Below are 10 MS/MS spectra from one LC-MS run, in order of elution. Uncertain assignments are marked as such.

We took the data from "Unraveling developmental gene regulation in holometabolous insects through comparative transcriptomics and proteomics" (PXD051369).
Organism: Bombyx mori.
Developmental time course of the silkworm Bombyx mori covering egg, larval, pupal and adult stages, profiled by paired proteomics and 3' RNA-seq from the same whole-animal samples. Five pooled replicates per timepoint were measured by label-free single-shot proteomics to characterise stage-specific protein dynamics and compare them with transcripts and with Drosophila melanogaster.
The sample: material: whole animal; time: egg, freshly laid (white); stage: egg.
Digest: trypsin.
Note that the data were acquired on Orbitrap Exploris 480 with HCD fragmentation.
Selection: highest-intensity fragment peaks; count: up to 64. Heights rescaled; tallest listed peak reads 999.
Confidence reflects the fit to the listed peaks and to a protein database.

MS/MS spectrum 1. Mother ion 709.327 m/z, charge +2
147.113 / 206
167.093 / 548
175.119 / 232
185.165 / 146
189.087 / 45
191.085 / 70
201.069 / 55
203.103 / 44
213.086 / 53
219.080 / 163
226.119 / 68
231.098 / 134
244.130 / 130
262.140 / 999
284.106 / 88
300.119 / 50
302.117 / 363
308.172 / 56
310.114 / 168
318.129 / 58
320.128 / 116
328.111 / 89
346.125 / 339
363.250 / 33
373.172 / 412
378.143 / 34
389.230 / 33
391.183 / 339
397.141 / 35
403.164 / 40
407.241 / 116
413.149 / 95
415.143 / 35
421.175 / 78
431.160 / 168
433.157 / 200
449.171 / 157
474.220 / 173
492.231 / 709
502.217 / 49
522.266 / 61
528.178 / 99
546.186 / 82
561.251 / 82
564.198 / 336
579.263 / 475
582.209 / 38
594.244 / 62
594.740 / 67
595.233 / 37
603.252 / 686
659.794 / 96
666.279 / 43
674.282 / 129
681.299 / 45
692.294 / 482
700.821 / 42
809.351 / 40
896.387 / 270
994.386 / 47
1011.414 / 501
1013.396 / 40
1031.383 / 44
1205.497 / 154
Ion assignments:
ion	m/z
y1+	175.119
a2+	185.165
b3-H2O+	389.230
b3+	407.241
b8-H2O++	474.220
b4+	522.266
y9-H2O++	594.244
y9-NH3++	594.740
y9++	603.252
y10++	659.794
y5+	681.299
precursor-NH3++	700.821
y6+	809.351
y7+	896.387
y8-NH3+	994.386
y8+	1011.414
y9+	1205.497
Candidates: {"VIH(cam)DSQNNYDR": 0.90}
PTMs: carbamidomethylation on H3; Order not shown by the fragments: N7-D10

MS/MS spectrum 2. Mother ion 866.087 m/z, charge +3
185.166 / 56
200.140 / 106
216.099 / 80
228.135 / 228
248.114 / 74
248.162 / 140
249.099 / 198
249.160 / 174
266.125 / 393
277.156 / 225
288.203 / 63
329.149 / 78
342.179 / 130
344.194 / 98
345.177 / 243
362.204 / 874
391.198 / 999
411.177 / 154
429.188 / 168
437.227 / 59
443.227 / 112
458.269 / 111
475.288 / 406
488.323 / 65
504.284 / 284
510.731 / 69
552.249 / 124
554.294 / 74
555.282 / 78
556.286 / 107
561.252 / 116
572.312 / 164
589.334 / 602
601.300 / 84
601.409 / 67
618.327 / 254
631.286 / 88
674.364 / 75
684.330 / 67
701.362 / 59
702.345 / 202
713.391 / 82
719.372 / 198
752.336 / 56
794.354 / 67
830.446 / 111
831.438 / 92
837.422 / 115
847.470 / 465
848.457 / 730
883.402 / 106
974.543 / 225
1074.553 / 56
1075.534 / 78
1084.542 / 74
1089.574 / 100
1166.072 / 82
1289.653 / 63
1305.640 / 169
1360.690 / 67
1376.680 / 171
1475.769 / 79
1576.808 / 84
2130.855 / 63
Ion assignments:
ion	m/z
b2-H2O+	248.114
b2-NH3+	249.099
b2+	266.125
y2+	288.203
b3-H2O+	411.177
b3+	429.188
y4+	488.323
b8++	510.731
b9-H2O++	552.249
b9++	561.252
y5+	601.409
b7+	883.402
y8+	974.543
y19-H2O++	1075.534
y19++	1084.542
y9+	1089.574
y20++	1166.072
y11+	1305.640
y12+	1376.680
y13+	1475.769
y14+	1576.808
Candidates: {"HQYPVEEHTVATDDGYH(ox)LTVLR": 0.70}

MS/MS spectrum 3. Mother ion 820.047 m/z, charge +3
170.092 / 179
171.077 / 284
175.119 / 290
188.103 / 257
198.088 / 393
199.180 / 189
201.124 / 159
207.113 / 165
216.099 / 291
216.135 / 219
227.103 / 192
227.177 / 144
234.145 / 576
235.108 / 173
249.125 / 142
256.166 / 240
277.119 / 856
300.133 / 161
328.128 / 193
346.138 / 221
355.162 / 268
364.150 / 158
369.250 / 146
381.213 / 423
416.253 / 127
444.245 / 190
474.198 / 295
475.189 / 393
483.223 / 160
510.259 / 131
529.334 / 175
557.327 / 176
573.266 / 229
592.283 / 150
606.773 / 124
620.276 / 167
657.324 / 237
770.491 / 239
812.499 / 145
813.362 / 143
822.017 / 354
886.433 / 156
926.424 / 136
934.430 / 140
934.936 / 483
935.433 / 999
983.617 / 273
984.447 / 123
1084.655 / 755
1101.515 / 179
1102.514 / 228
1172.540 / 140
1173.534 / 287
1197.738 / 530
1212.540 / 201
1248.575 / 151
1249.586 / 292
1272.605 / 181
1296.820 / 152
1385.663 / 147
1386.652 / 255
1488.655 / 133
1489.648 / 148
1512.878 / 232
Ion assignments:
ion	m/z
a2+	188.103
b2-H2O+	198.088
b2+	216.099
y2-H2O+	216.135
y2+	234.145
b3-NH3+	346.138
int. PEQ	355.162
int. SFE	364.150
y3+	381.213
b4-H2O+	474.198
b4-NH3+	475.189
int. PEQQ	483.223
y4+	510.259
b5-H2O+	573.266
int. PEQQH	620.276
y5+	657.324
y15++	934.430
y9+	1101.515
y9+ 13C	1102.514
y10+	1248.575
Candidates: {"QSFEVPEQQHFTDLDFQ(deam)FSK": 0.90}
PTMs: deamidation on Q17; Order not shown by the fragments: Q1-S2, F3-V5, P6-H10, T12-D15, S19-K20

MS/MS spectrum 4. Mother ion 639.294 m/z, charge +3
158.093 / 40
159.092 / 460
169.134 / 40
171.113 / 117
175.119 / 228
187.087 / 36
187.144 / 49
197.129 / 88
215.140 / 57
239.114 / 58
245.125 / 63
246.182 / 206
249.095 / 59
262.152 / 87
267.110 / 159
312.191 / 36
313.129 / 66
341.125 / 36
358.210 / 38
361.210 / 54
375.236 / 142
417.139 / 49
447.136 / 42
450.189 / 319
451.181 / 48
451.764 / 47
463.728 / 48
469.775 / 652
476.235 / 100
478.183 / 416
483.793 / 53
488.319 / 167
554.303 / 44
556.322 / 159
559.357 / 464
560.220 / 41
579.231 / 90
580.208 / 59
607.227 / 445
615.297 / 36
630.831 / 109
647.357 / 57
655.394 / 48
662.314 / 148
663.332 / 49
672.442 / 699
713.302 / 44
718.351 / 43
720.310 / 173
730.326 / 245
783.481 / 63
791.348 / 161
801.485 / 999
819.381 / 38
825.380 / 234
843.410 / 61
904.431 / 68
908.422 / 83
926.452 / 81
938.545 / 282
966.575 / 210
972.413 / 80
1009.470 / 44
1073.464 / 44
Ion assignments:
ion	m/z
Imm-W	159.092
b1+	171.113
y2+	246.182
y3+	361.210
int. WDD	417.139
int. TDDD	447.136
b8-H2O++	463.728
y4+	476.235
int. YWDD	580.208
b5+	615.297
y5+	662.314
b6-NH3+	713.302
b6+	730.326
y6+	825.380
b7+	843.410
y7-CH4SO+	908.422
b8-H2O+	926.452
y7+	972.413
y8-CH4SO+	1009.470
y8+	1073.464
Candidates: {"(ac)-KITDDDLTM(ox)YWDDVK": 0.85}
PTMs: acetylation on the N-terminus and oxidation on M9; Order not shown by the fragments: I2-D5, V14-K15

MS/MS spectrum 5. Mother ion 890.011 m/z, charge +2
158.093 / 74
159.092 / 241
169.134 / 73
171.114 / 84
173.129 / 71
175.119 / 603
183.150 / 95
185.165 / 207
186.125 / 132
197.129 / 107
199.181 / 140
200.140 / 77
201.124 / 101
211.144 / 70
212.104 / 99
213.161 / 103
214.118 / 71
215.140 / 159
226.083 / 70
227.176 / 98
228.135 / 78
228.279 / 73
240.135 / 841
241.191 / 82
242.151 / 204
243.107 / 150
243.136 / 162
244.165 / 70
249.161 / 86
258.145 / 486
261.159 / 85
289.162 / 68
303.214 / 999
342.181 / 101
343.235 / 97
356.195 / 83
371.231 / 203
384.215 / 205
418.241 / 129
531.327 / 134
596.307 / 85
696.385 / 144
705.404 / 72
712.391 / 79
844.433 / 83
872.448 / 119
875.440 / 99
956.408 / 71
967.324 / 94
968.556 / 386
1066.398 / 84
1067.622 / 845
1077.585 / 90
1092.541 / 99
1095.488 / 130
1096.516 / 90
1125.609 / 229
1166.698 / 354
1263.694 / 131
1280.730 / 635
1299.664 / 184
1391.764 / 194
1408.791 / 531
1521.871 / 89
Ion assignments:
ion	m/z
y1-NH3+	158.093
int. SI-CO	173.129
y1+	175.119
int. NV-CO	186.125
int. II-CO	199.181
int. NL-CO	200.140
int. SI	201.124
int. NV	214.118
int. II	227.176
int. NL	228.135
b3-H2O+	240.135
int. IQ	242.151
int. QN	243.107
b3+	258.145
y2+	303.214
a4+	343.235
int. IQN	356.195
b4+	371.231
y3+	418.241
y4+	531.327
b6-NH3+	596.307
y12-NH3++	696.385
b7+	712.391
y8+	968.556
y9+	1067.622
y10+	1166.698
y11-NH3+	1263.694
y11+	1280.730
y12-NH3+	1391.764
y12+	1408.791
y13+	1521.871
Candidates: {"GSIIQNVVN(-nh3)NLIIDKR": 0.35, "GSIIQNVVNN(-nh3)LIIDKR": 0.35}
The peaks do not settle the modification site.

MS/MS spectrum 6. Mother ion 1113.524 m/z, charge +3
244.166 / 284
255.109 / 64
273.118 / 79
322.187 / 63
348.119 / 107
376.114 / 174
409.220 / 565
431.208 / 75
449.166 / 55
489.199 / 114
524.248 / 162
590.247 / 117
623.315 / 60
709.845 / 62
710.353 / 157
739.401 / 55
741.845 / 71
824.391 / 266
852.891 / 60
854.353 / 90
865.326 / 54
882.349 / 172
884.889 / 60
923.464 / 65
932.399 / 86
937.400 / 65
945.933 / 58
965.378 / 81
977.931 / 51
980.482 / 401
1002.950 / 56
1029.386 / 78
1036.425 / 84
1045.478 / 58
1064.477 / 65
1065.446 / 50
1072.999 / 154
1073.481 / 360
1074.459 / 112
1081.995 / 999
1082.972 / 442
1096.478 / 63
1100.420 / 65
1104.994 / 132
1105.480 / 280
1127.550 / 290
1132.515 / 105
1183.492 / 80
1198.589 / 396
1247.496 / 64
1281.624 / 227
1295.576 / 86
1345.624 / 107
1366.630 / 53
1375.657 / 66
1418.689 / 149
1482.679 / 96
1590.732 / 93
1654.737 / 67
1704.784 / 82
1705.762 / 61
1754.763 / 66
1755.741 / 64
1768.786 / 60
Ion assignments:
ion	m/z
y2+	244.166
a3+	348.119
b3+	376.114
b4+	489.199
b5+	590.247
y8+	932.399
y9+	1045.478
y10+	1132.515
y11+	1295.576
y15-NH3+	1654.737
Candidates: {"D(-h2o)DYLTPEGLVDKPELYAAAYSLNEENSDPK": 0.20, "DD(-h2o)YLTPEGLVDKPELYAAAYSLNEENSDPK": 0.20}
The peaks do not settle the modification site.

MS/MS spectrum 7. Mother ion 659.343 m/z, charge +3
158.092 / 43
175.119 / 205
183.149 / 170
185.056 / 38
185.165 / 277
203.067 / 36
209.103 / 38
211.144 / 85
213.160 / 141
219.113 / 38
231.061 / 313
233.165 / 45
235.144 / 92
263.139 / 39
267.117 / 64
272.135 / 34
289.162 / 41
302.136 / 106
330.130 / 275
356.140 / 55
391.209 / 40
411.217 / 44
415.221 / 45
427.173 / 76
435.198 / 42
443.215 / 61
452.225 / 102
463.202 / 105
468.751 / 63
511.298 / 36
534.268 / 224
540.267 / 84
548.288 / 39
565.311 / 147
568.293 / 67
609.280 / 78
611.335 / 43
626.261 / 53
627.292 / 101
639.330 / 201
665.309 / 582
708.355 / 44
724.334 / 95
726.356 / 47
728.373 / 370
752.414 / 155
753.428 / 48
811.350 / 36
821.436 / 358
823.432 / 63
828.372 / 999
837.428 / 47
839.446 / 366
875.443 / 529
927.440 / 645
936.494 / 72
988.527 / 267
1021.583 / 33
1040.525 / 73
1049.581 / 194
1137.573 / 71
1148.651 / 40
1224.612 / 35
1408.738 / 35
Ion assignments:
ion	m/z
y1-NH3+	158.092
y1+	175.119
int. PI-CO	183.149
a2+	185.165
int. HA	209.103
int. PI	211.144
b2+	213.160
int. VY-CO	235.144
int. VY	263.139
int. SMH	356.140
b8-H2O++	411.217
b9++	468.751
y4+	534.268
b5+	568.293
a6+	611.335
b6+	639.330
y5+	665.309
b7+	752.414
y6-NH3+	811.350
b8-H2O+	821.436
y6+	828.372
b8+	839.446
y7+	927.440
b9+	936.494
a10+	1021.583
y8+	1040.525
b10+	1049.581
y9+	1137.573
b11+	1148.651
y10+	1224.612
y12+	1408.738
Candidates: {"IVSMHALSPIVYMN(-nh3)YVR": 0.70}

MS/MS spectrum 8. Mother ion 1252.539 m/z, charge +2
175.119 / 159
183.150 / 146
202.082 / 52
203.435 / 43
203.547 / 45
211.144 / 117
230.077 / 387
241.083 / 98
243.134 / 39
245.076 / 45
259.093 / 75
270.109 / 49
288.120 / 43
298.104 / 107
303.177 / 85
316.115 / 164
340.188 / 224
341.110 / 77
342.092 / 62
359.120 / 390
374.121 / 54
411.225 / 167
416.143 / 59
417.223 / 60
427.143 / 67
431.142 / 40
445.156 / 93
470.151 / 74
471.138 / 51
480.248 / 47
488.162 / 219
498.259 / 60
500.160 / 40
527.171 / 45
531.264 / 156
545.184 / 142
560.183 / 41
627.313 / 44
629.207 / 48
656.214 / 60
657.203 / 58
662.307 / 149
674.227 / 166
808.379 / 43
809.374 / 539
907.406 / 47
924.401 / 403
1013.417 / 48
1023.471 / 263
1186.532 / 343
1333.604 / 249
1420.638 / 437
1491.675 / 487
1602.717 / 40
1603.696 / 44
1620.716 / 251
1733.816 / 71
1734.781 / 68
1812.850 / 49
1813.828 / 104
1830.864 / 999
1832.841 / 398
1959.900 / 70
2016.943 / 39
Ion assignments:
ion	m/z
y1+	175.119
int. PL-CO	183.150
a2+	202.082
int. PL	211.144
b2+	230.077
int. EE-H2O	241.083
int. LE	243.134
int. DE	245.076
int. EE	259.093
int. EAS-H2O	270.109
int. EAS	288.120
int. EE(cam)-H2O	298.104
y2+	303.177
int. EE(cam)	316.115
int. PLE	340.188
b3-H2O+	341.110
b3-NH3+	342.092
b3+	359.120
int. DEE	374.121
int. PLEA	411.225
y3+	417.223
int. EEE(cam)	445.156
b4-H2O+	470.151
b4-NH3+	471.138
b4+	488.162
int. PLEAS	498.259
y4+	531.264
int. DEEE(cam)	560.183
b5-H2O+	656.214
b5-NH3+	657.203
y5+	662.307
b5+	674.227
y6+	809.374
y7+	924.401
b8+	1013.417
y8+	1023.471
y9+	1186.532
y10+	1333.604
y11+	1420.638
y12+	1491.675
y13-H2O+	1602.717
y13-NH3+	1603.696
y13+	1620.716
y14+	1733.816
y15-H2O+	1812.850
y15-NH3+	1813.828
y15+	1830.864
Candidates: {"NDEEE(cam)PLEASFYVDFMNNQR": 0.55, "NDEE(cam)EPLEASFYVDFMNNQR": 0.20}
The peaks do not settle the modification site.

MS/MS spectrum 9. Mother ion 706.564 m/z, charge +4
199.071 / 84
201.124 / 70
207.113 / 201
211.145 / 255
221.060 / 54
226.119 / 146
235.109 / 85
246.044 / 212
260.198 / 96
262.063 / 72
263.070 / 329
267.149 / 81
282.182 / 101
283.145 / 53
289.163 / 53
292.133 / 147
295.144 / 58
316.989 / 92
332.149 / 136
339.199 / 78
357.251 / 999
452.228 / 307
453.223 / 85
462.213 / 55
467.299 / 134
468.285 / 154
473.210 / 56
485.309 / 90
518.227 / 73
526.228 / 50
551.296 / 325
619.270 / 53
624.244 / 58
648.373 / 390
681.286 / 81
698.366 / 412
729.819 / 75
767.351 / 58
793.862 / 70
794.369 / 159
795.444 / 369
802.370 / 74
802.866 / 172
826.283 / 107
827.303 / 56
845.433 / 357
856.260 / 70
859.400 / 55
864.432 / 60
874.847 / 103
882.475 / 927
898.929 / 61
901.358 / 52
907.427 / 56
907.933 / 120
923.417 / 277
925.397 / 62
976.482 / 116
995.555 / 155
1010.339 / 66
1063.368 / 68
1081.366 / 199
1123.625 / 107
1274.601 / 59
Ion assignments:
ion	m/z
y2+	289.163
b2+	332.149
y3+	452.228
b6++	462.213
b10+++	473.210
b3+	518.227
y4+	551.296
b4+	681.286
y5+	698.366
b5+	794.369
y6+	845.433
b13++	874.847
b6+	923.417
y7+	976.482
Candidates: {"HH(cam)WYLEPSM(ox)YESDVMFFVYNR": 0.25, "H(cam)HWYLEPSM(ox)YESDVMFFVYNR": 0.25, "(cam)-HHWYLEPSM(ox)YESDVMFFVYNR": 0.20}
The peaks do not settle the modification site.

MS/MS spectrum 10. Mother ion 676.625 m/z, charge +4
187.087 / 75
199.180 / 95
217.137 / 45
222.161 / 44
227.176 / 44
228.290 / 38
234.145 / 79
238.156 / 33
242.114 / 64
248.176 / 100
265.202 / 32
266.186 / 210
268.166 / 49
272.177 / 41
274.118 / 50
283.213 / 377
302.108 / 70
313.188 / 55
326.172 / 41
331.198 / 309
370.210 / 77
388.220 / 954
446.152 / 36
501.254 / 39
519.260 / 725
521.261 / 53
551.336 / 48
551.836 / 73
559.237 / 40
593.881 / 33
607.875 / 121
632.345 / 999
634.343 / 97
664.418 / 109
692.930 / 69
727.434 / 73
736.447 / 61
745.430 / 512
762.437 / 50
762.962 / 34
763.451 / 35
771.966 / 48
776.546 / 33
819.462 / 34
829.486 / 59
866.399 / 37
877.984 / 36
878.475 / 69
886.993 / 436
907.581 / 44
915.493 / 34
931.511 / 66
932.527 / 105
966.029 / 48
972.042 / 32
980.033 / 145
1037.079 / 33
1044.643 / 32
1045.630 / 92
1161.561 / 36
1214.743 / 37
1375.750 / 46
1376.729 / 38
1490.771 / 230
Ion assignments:
ion	m/z
int. LL-CO	199.180
int. LL	227.176
y2+	234.145
int. GPS	242.114
b2-H2O+	265.202
b2-NH3+	266.186
int. PVA	268.166
b2+	283.213
y3-H2O+	313.188
y3+	331.198
y4-H2O+	370.210
y4+	388.220
y5-H2O+	501.254
y5+	519.260
b10++	551.336
b11++	607.875
y6+	632.345
b12++	664.418
b13++	692.930
b14-H2O++	727.434
b14++	736.447
y7+	745.430
b15-H2O++	762.962
b15-NH3++	763.451
b15++	771.966
b7+	776.546
b16++	829.486
b17-H2O++	877.984
b17-NH3++	878.475
b17++	886.993
b8+	907.581
y8+	931.511
b18++	980.033
b9+	1044.643
y10+	1161.561
b11+	1214.743
Candidates: {"(+26)-KKPVALLMHGLLGSADDWLLMGPSK": 0.80}